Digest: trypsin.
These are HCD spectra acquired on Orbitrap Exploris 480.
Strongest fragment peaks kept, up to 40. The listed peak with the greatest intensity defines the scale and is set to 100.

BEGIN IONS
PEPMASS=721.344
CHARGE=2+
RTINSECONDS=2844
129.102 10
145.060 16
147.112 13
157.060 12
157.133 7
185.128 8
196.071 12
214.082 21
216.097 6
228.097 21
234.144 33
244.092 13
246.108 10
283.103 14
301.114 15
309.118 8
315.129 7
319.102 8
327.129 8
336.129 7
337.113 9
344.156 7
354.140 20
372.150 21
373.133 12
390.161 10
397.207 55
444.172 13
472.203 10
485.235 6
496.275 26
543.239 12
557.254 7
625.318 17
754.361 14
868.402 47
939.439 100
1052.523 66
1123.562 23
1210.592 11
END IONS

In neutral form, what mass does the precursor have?
That works out to 1440.673 Da: (m/z − 1.00728) × 2.

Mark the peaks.
- 147.112: y1
- 234.144: y2
- 397.207: y3
- 496.275: y4
- 625.318: y5
- 754.361: y6
- 868.402: y7
- 939.439: y8
- 1052.523: y9
- 1123.562: y10
- 1210.592: y11
- 145.060: b2
- 390.161: b5
- 129.102: y1-H2O
- 214.082: b3-H2O
- 301.114: b4-H2O
- 372.150: b5-H2O
- 485.235: b6-H2O
- 157.133: int AL-CO
- 185.128: int AL
- 216.097: int NE-CO
- 228.097: int SSA-H2O
- 244.092: int NE
- 246.108: int SSA
- 315.129: int ANE
- 373.133: int NEE
- 444.172: int ANEE
- 472.203: int NEEV

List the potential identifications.
* GSSSALANEEVYSK [99%]

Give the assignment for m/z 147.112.
The peak at m/z 147.112 comes from y1, that is, the last residue (K), charge 1+.